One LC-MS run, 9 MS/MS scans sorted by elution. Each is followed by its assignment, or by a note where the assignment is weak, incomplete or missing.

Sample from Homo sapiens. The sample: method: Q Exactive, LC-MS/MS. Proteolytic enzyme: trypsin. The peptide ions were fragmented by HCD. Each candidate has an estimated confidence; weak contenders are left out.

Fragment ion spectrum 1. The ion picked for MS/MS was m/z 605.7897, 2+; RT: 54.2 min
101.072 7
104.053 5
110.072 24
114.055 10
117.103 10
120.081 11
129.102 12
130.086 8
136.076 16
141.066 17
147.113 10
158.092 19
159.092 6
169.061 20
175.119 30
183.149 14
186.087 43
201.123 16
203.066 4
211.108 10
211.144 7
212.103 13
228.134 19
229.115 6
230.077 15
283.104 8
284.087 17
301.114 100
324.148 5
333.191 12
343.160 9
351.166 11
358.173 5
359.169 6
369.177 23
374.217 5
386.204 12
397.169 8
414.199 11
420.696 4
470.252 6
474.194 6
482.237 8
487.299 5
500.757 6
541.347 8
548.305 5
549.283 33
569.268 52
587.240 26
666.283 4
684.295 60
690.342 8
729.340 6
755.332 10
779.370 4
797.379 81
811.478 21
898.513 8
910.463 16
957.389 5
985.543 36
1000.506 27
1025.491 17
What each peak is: 175.12 -> y(1) +R | 482.24 -> y(4) +SGY | 569.27 -> y(5) +S | 684.30 -> y(6) +N(deam) | 797.38 -> y(7) +I | 910.46 -> y(8) +I | 1025.49 -> y(9) +D | 186.09 -> b(2) +AN | 301.11 -> b(3) +D | 414.20 -> b(4) +I | 729.34 -> b(7) +IN(deam)S | 666.28 -> y(6)-H2O | 779.37 -> y(7)-H2O | 169.06 -> b(2)-NH3 | 283.10 -> b(3)-H2O | 284.09 -> b(3)-NH3 | 397.17 -> b(4)-NH3 | 158.09 -> a(2) | 386.20 -> a(4) | 203.07 -> internal N(deam)S | 230.08 -> internal ND | 343.16 -> internal NDI | 136.08 -> Y immonium
Top hit: ANDIIN(deam)SSGYR [99%]
Formula: C50H79N15O20
Share of listed intensity explained: 54%
Protein: Acyl-coenzyme A synthetase ACSM2A, mitochondrial (ACSM2A, Q08AH3)
Order taken from the database: A1-N2, S8-Y10

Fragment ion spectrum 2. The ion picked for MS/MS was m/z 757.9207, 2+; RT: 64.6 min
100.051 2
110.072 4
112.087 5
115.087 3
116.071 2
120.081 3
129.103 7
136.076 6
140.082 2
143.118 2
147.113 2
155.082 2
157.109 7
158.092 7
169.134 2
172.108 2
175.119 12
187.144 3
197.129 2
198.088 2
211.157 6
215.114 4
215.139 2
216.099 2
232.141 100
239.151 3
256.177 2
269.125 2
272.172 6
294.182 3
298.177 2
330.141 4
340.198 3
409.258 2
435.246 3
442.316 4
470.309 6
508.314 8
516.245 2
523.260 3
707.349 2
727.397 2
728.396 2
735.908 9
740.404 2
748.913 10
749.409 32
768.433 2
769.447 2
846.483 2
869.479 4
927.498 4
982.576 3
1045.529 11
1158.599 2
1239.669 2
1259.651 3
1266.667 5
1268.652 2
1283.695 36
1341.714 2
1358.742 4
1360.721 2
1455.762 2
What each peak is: 175.12 -> y(1) +R | 232.14 -> y(2) +G | 1045.53 -> y(10) | 523.26 -> y(10)++ | 1158.60 -> y(11) +I | 1259.65 -> y(12) +T | 1358.74 -> y(13) +V | 256.18 -> b(2) +RV | 470.31 -> b(4) +TI | 768.43 -> b(7) +PSN | 869.48 -> b(8) +T | 435.25 -> b(8)++ | 982.58 -> b(9) +I | 1283.70 -> b(12) +SVN(deam) | 157.11 -> y(1)-H2O | 158.09 -> y(1)-NH3 | 215.11 -> y(2)-NH3 | 330.14 -> y(3)-NH3 | 516.25 -> y(5)-NH3 | 1341.71 -> y(13)-NH3 | 239.15 -> b(2)-NH3 | 340.20 -> b(3)-NH3 | 1266.67 -> b(12)-NH3 | 442.32 -> a(4) | 748.91 -> p-H2O++ | 749.41 -> p-NH3++ | 187.14 -> internal TI-CO | 197.13 -> internal TI-H2O | 198.09 -> internal NT-H2O | 215.14 -> internal TI | 216.10 -> internal NT | 298.18 -> internal IPS | 112.09 -> R-NH3 immonium
Top hit: RVTIPSNTISVN(deam)GR [99%]
Formula: C63H111N21O22
Share of listed intensity explained: 75%
Protein: Cordon-bleu protein-like 1 (COBLL1, Q53SF7)
Order taken from the database: P5-N7, S10-N12

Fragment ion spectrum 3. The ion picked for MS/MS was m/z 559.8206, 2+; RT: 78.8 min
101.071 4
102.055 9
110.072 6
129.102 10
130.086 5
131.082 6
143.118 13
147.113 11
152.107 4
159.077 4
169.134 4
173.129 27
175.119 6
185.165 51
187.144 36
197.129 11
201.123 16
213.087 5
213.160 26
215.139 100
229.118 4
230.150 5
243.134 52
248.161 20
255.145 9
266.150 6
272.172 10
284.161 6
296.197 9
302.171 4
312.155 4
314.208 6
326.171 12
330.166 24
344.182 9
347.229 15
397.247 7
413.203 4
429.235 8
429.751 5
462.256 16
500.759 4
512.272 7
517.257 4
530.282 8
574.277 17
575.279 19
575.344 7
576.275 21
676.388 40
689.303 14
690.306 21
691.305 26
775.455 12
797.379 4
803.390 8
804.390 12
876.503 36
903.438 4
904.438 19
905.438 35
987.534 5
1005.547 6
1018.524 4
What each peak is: 147.11 -> y(1) +K | 248.16 -> y(2) +T | 347.23 -> y(3) +V | 462.26 -> y(4) +D | 575.34 -> y(5) +L | 676.39 -> y(6) +T | 775.46 -> y(7) +V | 876.50 -> y(8) +T | 1005.55 -> y(9) +E | 243.13 -> b(2) +LE | 344.18 -> b(3) +T | 129.10 -> y(1)-H2O | 130.09 -> y(1)-NH3 | 230.15 -> y(2)-H2O | 429.75 -> y(8)-H2O++ | 987.53 -> y(9)-H2O | 326.17 -> b(3)-H2O | 215.14 -> a(2) | 284.16 -> internal TVT-H2O | 296.20 -> internal VTL-H2O | 302.17 -> internal TVT | 312.16 -> internal ETV-H2O | 314.21 -> internal VTL | 330.17 -> internal ETV | 429.24 -> internal VTLD | 102.06 -> E immonium
Top hit: LETVTLDVTK [99%]
Formula: C49H87N11O18
Share of listed intensity explained: 47%
Order taken from the database: none

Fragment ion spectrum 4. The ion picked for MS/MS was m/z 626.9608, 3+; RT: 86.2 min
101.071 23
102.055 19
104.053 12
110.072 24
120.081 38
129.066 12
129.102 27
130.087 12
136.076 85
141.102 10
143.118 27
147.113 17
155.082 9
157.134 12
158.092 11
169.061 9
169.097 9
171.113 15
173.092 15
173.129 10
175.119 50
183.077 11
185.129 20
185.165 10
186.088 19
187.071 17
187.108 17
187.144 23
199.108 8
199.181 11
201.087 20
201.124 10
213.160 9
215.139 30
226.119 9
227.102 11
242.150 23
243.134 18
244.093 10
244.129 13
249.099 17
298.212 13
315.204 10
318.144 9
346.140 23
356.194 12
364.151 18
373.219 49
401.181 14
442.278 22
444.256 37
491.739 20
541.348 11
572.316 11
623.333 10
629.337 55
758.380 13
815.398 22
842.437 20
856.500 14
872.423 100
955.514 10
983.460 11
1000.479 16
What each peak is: 175.12 -> y(1) +R | 373.22 -> y(3) +PT | 444.26 -> y(4) +A | 572.32 -> y(5) +Q | 629.34 -> y(6) +G | 758.38 -> y(7) +E | 815.40 -> y(8) +G | 872.42 -> y(9) +G | 1000.48 -> y(10) +Q | 201.09 -> b(2) +EA | 364.15 -> b(3) +Y | 158.09 -> y(1)-NH3 | 356.19 -> y(3)-NH3 | 983.46 -> y(10)-NH3 | 491.74 -> y(10)-H2O++ | 183.08 -> b(2)-H2O | 346.14 -> b(3)-H2O | 102.06 -> a(1) | 173.09 -> a(2) | 141.10 -> internal AP-CO | 169.06 -> internal GE-H2O | 169.10 -> internal AP | 171.11 -> internal PT-CO | 185.17 -> internal VL-CO | 186.09 -> internal QG | 187.07 -> internal GE | 199.11 -> internal PT | 213.16 -> internal VL | 242.15 -> internal LQ | 244.09 -> internal GGE | 101.07 -> Q immonium | 104.05 -> M immonium | 136.08 -> Y immonium
Top hit: EAYMGN(deam)VLQGGEGQAPTR [98%]
Formula: C78H123N23O29S
Share of listed intensity explained: 61%
Protein: Acetyl-CoA acetyltransferase, mitochondrial (ACAT1, P24752)
Order taken from the database: E1-A2, M4-L8, P16-T17

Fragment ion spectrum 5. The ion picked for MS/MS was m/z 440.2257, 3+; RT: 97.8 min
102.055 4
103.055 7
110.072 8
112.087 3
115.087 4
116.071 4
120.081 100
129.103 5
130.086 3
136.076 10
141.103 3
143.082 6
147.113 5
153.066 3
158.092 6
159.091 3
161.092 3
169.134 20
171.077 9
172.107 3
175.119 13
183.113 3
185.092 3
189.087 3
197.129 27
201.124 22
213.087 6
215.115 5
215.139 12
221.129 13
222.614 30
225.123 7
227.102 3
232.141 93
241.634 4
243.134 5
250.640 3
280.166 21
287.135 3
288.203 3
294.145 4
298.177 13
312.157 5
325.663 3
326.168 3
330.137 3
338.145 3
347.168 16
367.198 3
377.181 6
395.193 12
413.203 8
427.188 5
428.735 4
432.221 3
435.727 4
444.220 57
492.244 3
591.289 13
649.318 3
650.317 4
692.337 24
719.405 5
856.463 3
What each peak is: 175.12 -> y(1) +R | 232.14 -> y(2) +G | 347.17 -> y(3) +D | 444.22 -> y(4) +P | 222.61 -> y(4)++ | 591.29 -> y(5) +F | 692.34 -> y(6) +T | 243.13 -> b(2) +EL | 158.09 -> y(1)-NH3 | 215.12 -> y(2)-NH3 | 330.14 -> y(3)-NH3 | 435.73 -> y(8)-H2O++ | 225.12 -> b(2)-H2O | 312.16 -> b(3)-H2O | 413.20 -> b(4)-H2O | 102.06 -> a(1) | 215.14 -> a(2) | 161.09 -> internal ST-CO | 169.13 -> internal PV-CO | 171.08 -> internal ST-H2O | 183.11 -> internal LS-H2O | 185.09 -> internal PD-CO | 189.09 -> internal ST | 197.13 -> internal PV | 201.12 -> internal LS | 213.09 -> internal PD | 280.17 -> internal TPV-H2O | 298.18 -> internal TPV | 112.09 -> R-NH3 immonium | 120.08 -> F immonium
Top hit: ELSTPVTFPDGR [99%]
Formula: C58H91N15O20
Share of listed intensity explained: 77%
Order taken from the database: E1-L2, S3-V6

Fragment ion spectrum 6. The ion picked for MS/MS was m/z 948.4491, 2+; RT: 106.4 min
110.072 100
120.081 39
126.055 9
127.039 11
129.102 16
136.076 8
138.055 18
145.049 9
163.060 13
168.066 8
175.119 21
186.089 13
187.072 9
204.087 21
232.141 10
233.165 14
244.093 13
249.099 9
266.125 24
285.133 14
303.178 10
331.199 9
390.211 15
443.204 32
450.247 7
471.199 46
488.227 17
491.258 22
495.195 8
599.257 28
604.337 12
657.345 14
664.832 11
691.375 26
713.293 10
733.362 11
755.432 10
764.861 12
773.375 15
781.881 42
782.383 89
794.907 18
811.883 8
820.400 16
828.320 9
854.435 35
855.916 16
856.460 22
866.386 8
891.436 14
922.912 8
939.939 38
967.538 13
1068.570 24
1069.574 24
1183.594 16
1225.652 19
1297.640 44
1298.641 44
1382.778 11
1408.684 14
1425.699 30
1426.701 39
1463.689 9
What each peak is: 175.12 -> y(1) +R | 232.14 -> y(2) +G | 303.18 -> y(3) +A | 390.21 -> y(4) +S | 491.26 -> y(5) +T | 604.34 -> y(6) +L | 691.38 -> y(7) +S | 854.44 -> y(8) +Y | 1068.57 -> y(10) +TI | 1183.59 -> y(11) +D | 1297.64 -> y(12) +N | 1425.70 -> y(13) +Q | 781.88 -> y(14)++ +H | 187.07 -> b(2) +N(deam)A | 471.20 -> b(4) +FH | 599.26 -> b(5) +Q | 828.32 -> b(7) +ND | 1408.68 -> y(13)-NH3 | 773.38 -> y(14)-NH3++ | 443.20 -> a(4) | 939.94 -> p-NH3++ | 266.13 -> internal HQ | 285.13 -> internal FH | 495.20 -> internal HQND | 110.07 -> H immonium | 120.08 -> F immonium | 136.08 -> Y immonium | 1069.57 -> y(10) 13C | 1298.64 -> y(12) 13C | 1426.70 -> y(13) 13C
Top hit: N(deam)AFHQNDTIYSLTSAGR [95%]
Formula: C81H122N24O29
Share of listed intensity explained: 61%
Protein: Cytochrome P450 4A11 (CYP4A11, Q02928)
Order taken from the database: N1-A2, T8-I9

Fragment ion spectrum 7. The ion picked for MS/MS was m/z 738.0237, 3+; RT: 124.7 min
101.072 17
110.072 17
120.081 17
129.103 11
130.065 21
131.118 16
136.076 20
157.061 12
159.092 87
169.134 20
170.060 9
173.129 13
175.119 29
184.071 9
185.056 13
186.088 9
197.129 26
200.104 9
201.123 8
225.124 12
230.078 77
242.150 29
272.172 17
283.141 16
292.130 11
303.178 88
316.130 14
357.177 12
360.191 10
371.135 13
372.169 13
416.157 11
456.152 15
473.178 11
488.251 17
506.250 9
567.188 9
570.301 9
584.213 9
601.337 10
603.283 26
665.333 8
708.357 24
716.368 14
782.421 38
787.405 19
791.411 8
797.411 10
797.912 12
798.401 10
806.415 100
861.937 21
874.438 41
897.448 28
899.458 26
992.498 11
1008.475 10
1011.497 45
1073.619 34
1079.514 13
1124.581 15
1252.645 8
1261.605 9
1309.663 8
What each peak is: 175.12 -> y(1) +R | 303.18 -> y(2) +Q | 603.28 -> y(5) +GQD | 716.37 -> y(6) +I | 787.41 -> y(7) +A | 874.44 -> y(8) +S | 1011.50 -> y(9) +H | 506.25 -> y(9)++ | 1124.58 -> y(10) +L | 1252.65 -> y(11) +Q | 708.36 -> y(12)++ +Y | 806.42 -> y(14)++ +PV | 230.08 -> b(2) +NN(deam) | 416.16 -> b(3) +W | 473.18 -> b(4) +G | 797.41 -> y(14)-H2O++ | 861.94 -> y(15)-NH3++ | 456.15 -> b(4)-NH3 | 584.21 -> b(5)-NH3 | 169.13 -> internal PV-CO | 186.09 -> internal GQ | 197.13 -> internal PV | 242.15 -> internal QL | 283.14 -> internal GQP | 292.13 -> internal YQ | 360.19 -> internal PVY | 372.17 -> internal WGQ | 488.25 -> internal QPVY | 601.34 -> internal PVYQL | 101.07 -> Q immonium | 110.07 -> H immonium | 136.08 -> Y immonium | 159.09 -> W immonium | 797.91 -> y(14)-H2O++ 13C
Top hit: NN(deam)WGQPVYQLHSAIGQDQR [80%] / N(deam)NWGQPVYQLHSAIGQDQR [15%]
Too few site-determining ions to place the modification firmly.
Protein: APOBEC1 complementation factor (A1CF, Q9NQ94)

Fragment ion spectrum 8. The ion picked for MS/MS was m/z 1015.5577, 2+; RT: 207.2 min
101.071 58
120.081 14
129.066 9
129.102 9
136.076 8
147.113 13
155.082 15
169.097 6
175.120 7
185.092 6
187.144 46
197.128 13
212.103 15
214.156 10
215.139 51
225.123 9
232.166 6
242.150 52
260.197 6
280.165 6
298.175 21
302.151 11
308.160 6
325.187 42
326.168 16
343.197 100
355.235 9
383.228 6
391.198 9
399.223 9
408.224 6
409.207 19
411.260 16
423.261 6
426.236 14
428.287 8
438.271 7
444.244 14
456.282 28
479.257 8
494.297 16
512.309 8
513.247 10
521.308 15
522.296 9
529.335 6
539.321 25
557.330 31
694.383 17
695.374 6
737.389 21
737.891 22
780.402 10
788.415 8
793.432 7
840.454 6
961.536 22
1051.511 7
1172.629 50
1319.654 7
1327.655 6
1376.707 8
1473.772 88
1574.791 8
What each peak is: 147.11 -> y(1) +K | 260.20 -> y(2) +L | 423.26 -> y(3) +Y | 494.30 -> y(4) +A | 694.38 -> y(6) +AE | 961.54 -> y(9) +PAV | 1172.63 -> y(11) +PN | 1473.77 -> y(14) +PGF | 737.39 -> y(14)++ | 215.14 -> b(2) +TL | 343.20 -> b(3) +Q | 456.28 -> b(4) +L | 557.33 -> b(5) +T | 129.10 -> y(1)-H2O | 197.13 -> b(2)-H2O | 325.19 -> b(3)-H2O | 326.17 -> b(3)-NH3 | 438.27 -> b(4)-H2O | 539.32 -> b(5)-H2O | 840.45 -> b(8)-H2O | 187.14 -> a(2) | 428.29 -> a(4) | 529.34 -> a(5) | 155.08 -> internal PG | 169.10 -> internal PA | 212.10 -> internal PN | 214.16 -> internal LQ-CO | 242.15 -> internal LQ | 302.15 -> internal PGF | 355.24 -> internal LQL | 513.25 -> internal PGFPN | 101.07 -> Q immonium | 120.08 -> F immonium | 136.08 -> Y immonium | 737.89 -> y(14)++ 13C
Top hit: TLQLTPGFPNPAVAEAYLK [99%]
Formula: C95H148N22O27
Share of listed intensity explained: 76%
Protein: DNA excision repair protein ERCC-5 (ERCC5, P28715)
Order taken from the database: T1-L2, P6-F8, P9-N10, P11-V13, A14-E15

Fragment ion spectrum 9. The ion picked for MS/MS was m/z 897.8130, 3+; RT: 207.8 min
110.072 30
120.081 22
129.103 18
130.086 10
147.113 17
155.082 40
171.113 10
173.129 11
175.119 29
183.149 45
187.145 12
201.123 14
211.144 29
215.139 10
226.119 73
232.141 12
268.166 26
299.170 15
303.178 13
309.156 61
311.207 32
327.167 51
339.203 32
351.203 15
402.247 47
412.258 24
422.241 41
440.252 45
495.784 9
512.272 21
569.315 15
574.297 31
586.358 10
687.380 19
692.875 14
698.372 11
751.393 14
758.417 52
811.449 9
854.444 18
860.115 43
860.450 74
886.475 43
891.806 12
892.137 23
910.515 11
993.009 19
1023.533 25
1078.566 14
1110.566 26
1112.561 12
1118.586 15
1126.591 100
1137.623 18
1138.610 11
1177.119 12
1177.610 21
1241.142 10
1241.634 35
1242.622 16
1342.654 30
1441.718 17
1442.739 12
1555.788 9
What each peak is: 175.12 -> y(1) +R | 232.14 -> y(2) +G | 303.18 -> y(3) +A | 402.25 -> y(4) +V | 574.30 -> y(6) +GD | 687.38 -> y(7) +L | 758.42 -> y(8) +A | 886.48 -> y(9) +Q | 1023.53 -> y(10) +H | 512.27 -> y(10)++ | 1110.57 -> y(11) +S | 1342.65 -> y(13) +TM | 1441.72 -> y(14) +V | 993.01 -> y(19)++ | 1126.59 -> y(22)++ +PGL | 1177.12 -> y(23)++ +T | 1241.14 -> y(25)++ +GA | 860.12 -> y(26)+++ +P | 211.14 -> b(2) +LP | 268.17 -> b(3) +G | 339.20 -> b(4) +A | 440.25 -> b(5) +T | 1137.62 -> b(12) | 422.24 -> b(5)-H2O | 183.15 -> a(2) | 311.21 -> a(4) | 412.26 -> a(5) | 891.81 -> p-H2O+++ | 892.14 -> p-NH3+++ | 155.08 -> internal PG | 171.11 -> internal GL | 173.13 -> internal TV-CO | 187.15 -> internal LT-CO | 201.12 -> internal TV | 215.14 -> internal LT | 226.12 -> internal PGA | 327.17 -> internal PGAT | 110.07 -> H immonium | 860.45 -> y(26)+++ 13C
Top hit: LPGATPGLTTVEIVTMSHQALGDVAGR [99%]
Formula: C116H195N33O38S
Share of listed intensity explained: 74%
Protein: Low-density lipoprotein receptor (LDLR, P01130)
Order taken from the database: P6-L8, T9-E12, T15-M16, G22-D23